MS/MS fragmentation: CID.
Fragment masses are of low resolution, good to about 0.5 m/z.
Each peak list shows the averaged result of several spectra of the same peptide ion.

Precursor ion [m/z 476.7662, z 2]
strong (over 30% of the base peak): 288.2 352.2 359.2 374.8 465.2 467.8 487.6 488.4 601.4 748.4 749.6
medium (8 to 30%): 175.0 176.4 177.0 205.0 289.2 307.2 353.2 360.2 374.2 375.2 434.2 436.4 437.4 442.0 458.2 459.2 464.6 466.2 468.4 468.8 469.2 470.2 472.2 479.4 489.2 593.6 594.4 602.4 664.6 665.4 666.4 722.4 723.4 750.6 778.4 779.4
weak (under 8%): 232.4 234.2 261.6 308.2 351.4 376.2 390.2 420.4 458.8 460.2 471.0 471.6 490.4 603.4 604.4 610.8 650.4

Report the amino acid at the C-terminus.
It is arginine (R).

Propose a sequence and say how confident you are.
GFFLEALR 0.99

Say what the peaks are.
175.0 is y1 | 288.2 is y2 | 359.2 is y3 | 488.4 is y4 | 601.4 is y5 | 748.4 is y6 | 374.8 is y6++ | 205.0 is b2 | 352.2 is b3 | 465.2 is b4 | 594.4 is b5 | 665.4 is b6 | 778.4 is b7 | 177.0 is a2 | 467.8 is prec-H2O++ | 353.2 is b3 isotope | 360.2 is y3 isotope | 489.2 is y4 isotope | 602.4 is y5 isotope | 666.4 is b6 isotope | 749.6 is y6 isotope | 779.4 is b7 isotope

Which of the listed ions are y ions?
y1, y2, y3, y4, y5 and y6.

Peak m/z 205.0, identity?
The peak at m/z 205.0 is assigned to b2, which represents the first 2 residues (GF), charge 1+.